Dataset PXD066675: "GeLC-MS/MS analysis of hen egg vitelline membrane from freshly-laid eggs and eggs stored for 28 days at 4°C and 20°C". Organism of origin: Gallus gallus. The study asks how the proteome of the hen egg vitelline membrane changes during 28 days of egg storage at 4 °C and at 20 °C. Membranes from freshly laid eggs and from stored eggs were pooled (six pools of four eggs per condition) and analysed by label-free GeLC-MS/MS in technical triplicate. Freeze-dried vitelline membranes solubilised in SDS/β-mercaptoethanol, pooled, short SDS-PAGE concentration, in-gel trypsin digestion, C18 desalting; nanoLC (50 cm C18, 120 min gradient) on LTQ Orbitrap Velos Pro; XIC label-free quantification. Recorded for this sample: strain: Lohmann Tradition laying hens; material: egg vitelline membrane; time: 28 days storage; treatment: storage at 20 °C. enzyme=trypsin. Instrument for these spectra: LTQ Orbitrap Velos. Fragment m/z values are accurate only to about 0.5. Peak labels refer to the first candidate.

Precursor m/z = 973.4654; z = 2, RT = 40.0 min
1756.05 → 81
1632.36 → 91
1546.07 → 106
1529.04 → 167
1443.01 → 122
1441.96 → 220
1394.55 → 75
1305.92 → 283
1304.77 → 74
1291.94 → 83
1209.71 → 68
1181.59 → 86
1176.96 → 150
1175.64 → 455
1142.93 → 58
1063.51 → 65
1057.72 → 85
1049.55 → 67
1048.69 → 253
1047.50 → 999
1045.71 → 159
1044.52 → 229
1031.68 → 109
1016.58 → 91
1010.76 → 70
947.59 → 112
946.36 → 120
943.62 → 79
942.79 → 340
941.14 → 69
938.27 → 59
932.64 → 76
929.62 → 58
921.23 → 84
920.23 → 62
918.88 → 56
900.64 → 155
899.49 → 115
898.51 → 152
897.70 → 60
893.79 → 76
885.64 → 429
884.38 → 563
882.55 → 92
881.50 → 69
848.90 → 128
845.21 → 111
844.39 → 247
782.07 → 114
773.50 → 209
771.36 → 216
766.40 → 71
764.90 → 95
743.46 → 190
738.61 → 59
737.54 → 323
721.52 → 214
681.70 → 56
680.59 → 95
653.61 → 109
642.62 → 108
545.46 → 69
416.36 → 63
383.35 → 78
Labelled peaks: 416.36 (y4), 680.59 (y6), 681.70 (y6 isotope), 721.52 (y12++), 737.54 (y7), 738.61 (y7 isotope), 743.46 (a7), 764.90 (y13++), 771.36 (b7), 844.39 (y15++), 881.50 (b8-H2O), 882.55 (b8-NH3), 884.38 (y8), 893.79 (y16++), 1044.52 (b9-H2O), 1045.71 (b9-H2O isotope), 1047.50 (y9), 1048.69 (y9 isotope), 1175.64 (y10), 1181.59 (a10), 1209.71 (b10), 1304.77 (y11), 1441.96 (y12), 1443.01 (y12 isotope), 1529.04 (y13)
Best hit: C(+57.02)VASSHEKYFGYTGALR
Certainty: 0.99
Monoisotopic mass: 1944.9152 Da; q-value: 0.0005; Order not shown by the fragments: A3-S4, Y12-T13, G14-R17